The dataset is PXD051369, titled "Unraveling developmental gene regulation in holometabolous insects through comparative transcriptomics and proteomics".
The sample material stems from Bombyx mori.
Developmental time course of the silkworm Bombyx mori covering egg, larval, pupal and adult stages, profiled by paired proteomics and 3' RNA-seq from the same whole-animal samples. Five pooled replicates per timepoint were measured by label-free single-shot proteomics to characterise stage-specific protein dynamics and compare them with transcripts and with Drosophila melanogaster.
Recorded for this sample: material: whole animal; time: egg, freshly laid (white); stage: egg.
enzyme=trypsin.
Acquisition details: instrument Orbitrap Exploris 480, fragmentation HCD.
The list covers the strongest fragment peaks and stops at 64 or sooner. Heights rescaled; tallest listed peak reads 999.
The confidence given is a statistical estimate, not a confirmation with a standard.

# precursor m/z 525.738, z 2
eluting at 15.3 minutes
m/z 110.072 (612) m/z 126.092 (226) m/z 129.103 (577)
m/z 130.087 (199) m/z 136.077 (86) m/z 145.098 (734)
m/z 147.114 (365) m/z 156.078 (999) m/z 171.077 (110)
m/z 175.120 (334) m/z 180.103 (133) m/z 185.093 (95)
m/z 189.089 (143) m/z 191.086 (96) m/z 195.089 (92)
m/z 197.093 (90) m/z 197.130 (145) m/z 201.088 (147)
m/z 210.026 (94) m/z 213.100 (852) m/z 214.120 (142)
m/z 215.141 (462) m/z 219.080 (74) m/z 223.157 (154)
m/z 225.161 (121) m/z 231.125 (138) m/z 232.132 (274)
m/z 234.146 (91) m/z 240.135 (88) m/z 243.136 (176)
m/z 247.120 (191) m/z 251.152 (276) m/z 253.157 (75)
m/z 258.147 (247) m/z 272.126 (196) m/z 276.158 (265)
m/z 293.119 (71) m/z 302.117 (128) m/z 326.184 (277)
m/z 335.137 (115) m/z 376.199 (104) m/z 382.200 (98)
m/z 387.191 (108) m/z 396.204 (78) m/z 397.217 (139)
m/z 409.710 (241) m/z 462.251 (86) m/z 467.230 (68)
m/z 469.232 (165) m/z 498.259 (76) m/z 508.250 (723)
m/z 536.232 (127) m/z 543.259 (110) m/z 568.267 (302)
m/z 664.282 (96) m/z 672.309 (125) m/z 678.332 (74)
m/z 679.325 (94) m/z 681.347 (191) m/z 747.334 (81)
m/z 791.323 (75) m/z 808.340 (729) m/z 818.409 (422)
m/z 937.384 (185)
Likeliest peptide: LEGSQC(+57.02)SNR [near certain, 99%]
PTMs: carbamidomethylation on C6
Molecular formula: C39H67N15O17S
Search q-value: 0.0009
Protein match: Thioredoxin domain-containing protein 17 (101742990, A0A8R2R156)
Protein positions: 137-145
Organism: Bombyx mori
Neutral mass: 1049.461 Da
Stretches of unproven order: G3-S4, S7-N8
Fragment ions: 175.120 [y(1)] | 376.199 [y(3)] | 536.232 [y(4)] | 664.282 [y(5)] | 808.340 [y(7)] | 937.384 [y(8)] | 243.136 [b(2)] | 387.191 [b(4)] | 791.323 [y(7)-NH3] | 215.141 [a(2)]